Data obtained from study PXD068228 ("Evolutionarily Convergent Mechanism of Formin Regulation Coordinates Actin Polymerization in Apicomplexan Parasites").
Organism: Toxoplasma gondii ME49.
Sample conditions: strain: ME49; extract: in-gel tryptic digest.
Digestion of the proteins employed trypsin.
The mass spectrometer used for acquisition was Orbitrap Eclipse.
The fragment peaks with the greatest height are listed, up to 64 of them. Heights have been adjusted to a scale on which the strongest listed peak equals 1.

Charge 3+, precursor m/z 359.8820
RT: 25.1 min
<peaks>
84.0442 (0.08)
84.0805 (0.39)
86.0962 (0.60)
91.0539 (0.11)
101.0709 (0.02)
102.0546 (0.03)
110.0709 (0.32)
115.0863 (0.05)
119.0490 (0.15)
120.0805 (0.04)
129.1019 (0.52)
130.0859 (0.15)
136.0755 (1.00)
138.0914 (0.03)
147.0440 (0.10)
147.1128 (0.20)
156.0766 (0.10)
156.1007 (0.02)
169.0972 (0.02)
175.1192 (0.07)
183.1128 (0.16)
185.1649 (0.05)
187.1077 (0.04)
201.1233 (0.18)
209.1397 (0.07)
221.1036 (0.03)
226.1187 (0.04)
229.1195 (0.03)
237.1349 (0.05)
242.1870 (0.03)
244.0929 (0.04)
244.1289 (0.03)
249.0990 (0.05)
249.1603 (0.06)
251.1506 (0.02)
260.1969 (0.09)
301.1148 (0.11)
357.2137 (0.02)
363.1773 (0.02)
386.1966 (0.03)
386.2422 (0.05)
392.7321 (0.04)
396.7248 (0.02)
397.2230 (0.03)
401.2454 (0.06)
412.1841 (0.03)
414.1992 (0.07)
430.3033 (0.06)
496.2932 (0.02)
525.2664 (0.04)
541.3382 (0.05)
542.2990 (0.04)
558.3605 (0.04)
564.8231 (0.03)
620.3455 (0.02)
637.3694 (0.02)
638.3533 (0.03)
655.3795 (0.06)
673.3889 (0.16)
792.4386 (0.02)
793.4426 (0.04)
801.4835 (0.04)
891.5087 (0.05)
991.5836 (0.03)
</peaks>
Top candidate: YLKDQGLIK (0.99)
Calculated monoisotopic mass: 1076.6230 Da; Backbone bonds with an ion: 6 of 8; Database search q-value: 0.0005; Protein's organism: Toxoplasma gondii; Measured neutral mass: 1076.624 Da; Residues whose order the peaks leave open: Y1-L2, G6-L7
Identified fragments: 136.0755 = Imm-Y; 86.0962 = Imm-L/I; 129.1019 = y(1)-H2O; 84.0805 = Imm-K-NH3; 147.1128 = y(1); 673.3889 = y(6); 130.0859 = y(1)-NH3; 301.1148 = internal DQG; 260.1969 = y(2); 84.0442 = Imm-Q-NH3; 414.1992 = internal DQGL; 249.1603 = a(2); 655.3795 = y(6)-H2O; 401.2454 = y(7)++; 430.3033 = y(4); 541.3382 = y(5)-NH3; 801.4835 = y(7); 392.7321 = y(7)-NH3++; 244.0929 = internal DQ; 558.3605 = y(5); 242.1870 = y(2)-H2O; 244.1289 = internal KD; 357.2137 = internal LKD; 101.0709 = Imm-Q